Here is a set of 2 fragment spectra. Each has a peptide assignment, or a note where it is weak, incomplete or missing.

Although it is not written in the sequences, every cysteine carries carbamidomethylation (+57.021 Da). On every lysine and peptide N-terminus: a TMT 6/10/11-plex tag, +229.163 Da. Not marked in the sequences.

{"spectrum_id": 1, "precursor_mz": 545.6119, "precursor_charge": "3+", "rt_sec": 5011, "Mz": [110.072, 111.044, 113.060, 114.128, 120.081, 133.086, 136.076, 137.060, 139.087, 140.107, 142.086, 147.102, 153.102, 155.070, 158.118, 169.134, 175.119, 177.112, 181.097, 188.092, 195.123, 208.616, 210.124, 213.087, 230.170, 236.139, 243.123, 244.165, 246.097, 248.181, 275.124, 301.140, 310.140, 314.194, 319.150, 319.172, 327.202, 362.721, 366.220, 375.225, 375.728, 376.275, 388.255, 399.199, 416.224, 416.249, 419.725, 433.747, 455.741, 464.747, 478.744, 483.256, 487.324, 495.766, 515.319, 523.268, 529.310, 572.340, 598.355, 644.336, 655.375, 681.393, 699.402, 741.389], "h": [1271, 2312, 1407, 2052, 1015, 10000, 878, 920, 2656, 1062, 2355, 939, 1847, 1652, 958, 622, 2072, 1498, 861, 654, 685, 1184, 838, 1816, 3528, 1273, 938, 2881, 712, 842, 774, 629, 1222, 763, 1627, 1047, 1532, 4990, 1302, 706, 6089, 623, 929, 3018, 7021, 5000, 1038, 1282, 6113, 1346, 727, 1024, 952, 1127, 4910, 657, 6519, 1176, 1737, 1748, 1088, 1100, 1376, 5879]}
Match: WVTT(+79.97)PPDIPGSR
Probability: 55%
Alternatives: WVT(+79.97)TPPDIPGSR (prob. 45%)
Too few site-determining ions to place the modification firmly.
Identified fragments (first sequence): y(1) 175.119, y(4)++ 208.616, cleaved tag 230.170, int PPD 310.140, y(3) 319.172, a(1) 388.255, y(4)-NH3 399.199, y(4) 416.224, b(1) 416.249, y(8)++ 419.725, a(2) 487.324, b(2) 515.319, y(5) 529.310, b(3)-H2O 598.355, y(6) 644.336, b(4)-H3PO4 699.402, y(7) 741.389

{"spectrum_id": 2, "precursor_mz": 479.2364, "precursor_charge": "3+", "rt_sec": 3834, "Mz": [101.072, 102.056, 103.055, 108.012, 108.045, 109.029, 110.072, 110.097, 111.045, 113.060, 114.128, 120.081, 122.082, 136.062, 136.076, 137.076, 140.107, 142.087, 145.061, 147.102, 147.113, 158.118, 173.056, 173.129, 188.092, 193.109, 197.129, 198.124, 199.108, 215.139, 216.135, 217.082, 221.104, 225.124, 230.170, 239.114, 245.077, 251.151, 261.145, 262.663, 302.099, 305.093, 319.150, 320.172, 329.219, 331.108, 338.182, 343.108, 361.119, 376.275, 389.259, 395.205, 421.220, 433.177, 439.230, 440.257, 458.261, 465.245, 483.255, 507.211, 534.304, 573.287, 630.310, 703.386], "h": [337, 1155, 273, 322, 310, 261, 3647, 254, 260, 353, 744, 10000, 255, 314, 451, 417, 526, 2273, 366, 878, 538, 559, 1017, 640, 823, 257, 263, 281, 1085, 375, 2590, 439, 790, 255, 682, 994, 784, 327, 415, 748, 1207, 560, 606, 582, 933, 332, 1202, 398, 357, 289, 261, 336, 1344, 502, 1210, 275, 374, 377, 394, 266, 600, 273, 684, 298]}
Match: unassigned

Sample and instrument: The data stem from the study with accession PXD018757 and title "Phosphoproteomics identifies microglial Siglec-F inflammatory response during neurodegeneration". Sample origin: Mus musculus. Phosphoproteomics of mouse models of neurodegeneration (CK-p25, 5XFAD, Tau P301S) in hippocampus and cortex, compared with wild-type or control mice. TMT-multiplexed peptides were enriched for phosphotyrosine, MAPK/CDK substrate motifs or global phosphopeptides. The sample: method: TMT labelled, phosphopeptide enrichment, LC-MS/MS. Proteins were digested with trypsin. Fragmentation by HCD.